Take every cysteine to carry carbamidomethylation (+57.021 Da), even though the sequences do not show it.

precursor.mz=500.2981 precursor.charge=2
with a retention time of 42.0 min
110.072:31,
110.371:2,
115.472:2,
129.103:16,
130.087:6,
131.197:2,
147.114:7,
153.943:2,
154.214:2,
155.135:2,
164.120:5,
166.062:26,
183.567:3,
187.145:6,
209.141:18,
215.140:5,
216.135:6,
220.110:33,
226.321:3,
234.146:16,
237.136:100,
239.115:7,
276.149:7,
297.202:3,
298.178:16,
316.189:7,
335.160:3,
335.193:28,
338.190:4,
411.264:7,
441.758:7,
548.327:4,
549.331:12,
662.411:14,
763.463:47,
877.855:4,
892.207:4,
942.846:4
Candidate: VHTLTITSK (99%)
Chemical formula: C44H78N12O14 | Calculated mass: 998.5760 Da | Share of listed intensity explained: 75% | Taxon: Homo sapiens
Fragment matches: {"imm H": 110.072, "y1-H2O": 129.103, "y1-NH3": 130.087, "y1": 147.114, "int(TL-CO)": 187.145, "a2": 209.141, "int(TL)": 215.140, "y2-H2O": 216.135, "y2": 234.146, "b2": 237.136, "int(HT)": 239.115, "int(TLT-H2O)": 298.178, "int(TLT)": 316.189, "y3": 335.193, "b3": 338.190, "y8-H2O^2": 441.758, "y5": 549.331, "y6": 662.411, "y7": 763.463}

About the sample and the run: This one is from Homo sapiens. MS/MS fragmentation: HCD.